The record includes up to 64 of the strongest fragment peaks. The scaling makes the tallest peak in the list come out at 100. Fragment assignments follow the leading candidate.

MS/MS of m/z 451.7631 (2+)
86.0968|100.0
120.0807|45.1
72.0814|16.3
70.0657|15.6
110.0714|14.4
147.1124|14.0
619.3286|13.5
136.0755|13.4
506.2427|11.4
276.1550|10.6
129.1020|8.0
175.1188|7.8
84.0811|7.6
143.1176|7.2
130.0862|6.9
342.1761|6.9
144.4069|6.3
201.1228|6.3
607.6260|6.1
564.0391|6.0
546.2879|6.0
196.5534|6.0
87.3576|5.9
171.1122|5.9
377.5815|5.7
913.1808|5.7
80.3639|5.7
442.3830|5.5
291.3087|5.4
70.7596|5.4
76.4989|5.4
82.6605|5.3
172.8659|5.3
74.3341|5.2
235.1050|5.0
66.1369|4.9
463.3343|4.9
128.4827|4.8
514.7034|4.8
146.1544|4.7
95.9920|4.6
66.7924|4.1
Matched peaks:
mz,ion
147.1124,y1
276.1550,y2
506.2427,y4
619.3286,y5
171.1122,b2
129.1020,y1-H2O
130.0862,y1-NH3
143.1176,a2
84.0811,imm. K-NH3
86.0968,imm. L/I
Leading candidate: LGILTEEK (98%)
Precursor error: -0.4 ppm; Intensity explained: 42%; Protein match: Spectrin alpha chain, non-erythrocytic 1 (SPTAN1, A0A671Y1K4); Protein positions: 465-472; Residues the ladder does not order: L1-G2, T5-E6

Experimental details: The sample was obtained from Sparus aurata. The sample was digested using trypsin. The experiment used Q Exactive as its mass spectrometer.